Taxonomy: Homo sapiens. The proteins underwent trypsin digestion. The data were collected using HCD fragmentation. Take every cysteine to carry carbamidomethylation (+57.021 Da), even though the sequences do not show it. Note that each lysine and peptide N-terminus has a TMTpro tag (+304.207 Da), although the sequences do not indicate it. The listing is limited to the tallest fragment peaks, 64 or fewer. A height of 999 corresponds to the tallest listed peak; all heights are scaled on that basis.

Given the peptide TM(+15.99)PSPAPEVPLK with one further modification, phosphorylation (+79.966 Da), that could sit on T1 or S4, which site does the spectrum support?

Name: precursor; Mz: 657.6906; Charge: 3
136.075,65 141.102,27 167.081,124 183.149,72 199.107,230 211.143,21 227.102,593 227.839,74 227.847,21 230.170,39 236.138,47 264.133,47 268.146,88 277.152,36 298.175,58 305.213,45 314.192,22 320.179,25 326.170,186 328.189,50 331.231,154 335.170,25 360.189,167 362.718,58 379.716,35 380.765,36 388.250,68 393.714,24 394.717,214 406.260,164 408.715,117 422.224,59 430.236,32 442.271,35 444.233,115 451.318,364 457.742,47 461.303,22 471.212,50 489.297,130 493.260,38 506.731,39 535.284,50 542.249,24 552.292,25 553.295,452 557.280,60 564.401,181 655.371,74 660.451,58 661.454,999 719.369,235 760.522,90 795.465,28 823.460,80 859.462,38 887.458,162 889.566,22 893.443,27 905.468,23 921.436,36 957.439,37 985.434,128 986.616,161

Take b1 at 406.260 and b2 at 553.295: this evidence fits S4 and not T1. The site is S4, that is, TM(+15.99)PS(+79.97)PAPEVPLK.

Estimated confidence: 99%
Peak labels: y1 at 451.318, y2 at 564.401, y3 at 661.454, y3 2+ at 331.231, y4 at 760.522, y4 2+ at 380.765, y5 at 889.566, y6 at 986.616, b1 at 406.260, b2 at 553.295, b6 at 985.434, b2-CH4SO at 489.297, b2-H2O at 535.284, b4-H3PO4 at 719.369, b6-H3PO4 at 887.458, b6-CH4SO at 921.436, a6 at 957.439, int(PL-CO) at 183.149, int(PE-CO) at 199.107, int(PL) at 211.143, int(PE) at 227.102, int(PEV) at 326.170, intact tag at 305.213